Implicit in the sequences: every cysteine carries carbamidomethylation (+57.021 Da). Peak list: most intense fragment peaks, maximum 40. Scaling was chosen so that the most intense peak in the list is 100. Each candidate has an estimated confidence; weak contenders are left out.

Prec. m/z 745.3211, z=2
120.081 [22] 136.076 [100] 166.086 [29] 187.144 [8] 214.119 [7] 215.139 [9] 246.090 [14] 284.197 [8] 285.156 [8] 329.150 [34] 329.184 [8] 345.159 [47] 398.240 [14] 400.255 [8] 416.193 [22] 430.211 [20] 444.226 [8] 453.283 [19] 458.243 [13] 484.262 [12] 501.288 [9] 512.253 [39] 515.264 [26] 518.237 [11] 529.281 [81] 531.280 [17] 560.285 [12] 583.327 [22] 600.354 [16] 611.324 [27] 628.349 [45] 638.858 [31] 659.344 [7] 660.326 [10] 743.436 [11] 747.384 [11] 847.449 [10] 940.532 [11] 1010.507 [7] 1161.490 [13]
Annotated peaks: {"166.086": "y1", "329.150": "y2", "215.139": "b2", "329.184": "b3", "1161.490": "b11", "187.144": "a2", "120.081": "immonium F", "136.076": "immonium Y"}
Likeliest peptide: ITNVSEEDSGEYF
Conf.: moderate
Other contenders: none close

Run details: The specimen is from Rattus norvegicus. The sample: strain: Sprague-Dawley; material: primary hippocampal neurons; extract: streptavidin pull-down of biotinylated proteins. Peptides were generated by digestion with trypsin. Fragmentation was done with HCD.